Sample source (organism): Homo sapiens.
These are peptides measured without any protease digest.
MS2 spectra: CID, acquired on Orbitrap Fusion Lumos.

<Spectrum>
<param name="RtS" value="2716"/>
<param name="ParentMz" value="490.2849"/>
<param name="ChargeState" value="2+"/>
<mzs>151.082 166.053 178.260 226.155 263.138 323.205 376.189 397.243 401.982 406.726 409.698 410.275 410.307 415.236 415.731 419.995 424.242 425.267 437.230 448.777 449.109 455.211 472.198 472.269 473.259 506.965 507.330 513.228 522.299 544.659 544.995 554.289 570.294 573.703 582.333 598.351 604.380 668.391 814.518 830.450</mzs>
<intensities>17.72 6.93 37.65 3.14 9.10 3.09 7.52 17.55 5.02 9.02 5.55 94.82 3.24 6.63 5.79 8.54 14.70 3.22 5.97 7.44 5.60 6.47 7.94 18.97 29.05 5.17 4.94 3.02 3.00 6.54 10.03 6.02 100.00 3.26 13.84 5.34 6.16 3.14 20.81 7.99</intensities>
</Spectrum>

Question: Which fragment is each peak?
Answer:
y5	570.294
b4	410.275
b8	814.518
y3	376.189
y1	166.053
b6	604.380
b5	507.330
b2	226.155

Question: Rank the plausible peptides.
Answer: KPALPPPLM[+15.9949]
Confidence: very strong, 99%
Also possible: nothing close

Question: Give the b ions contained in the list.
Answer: b2, b4, b5, b6 and b8.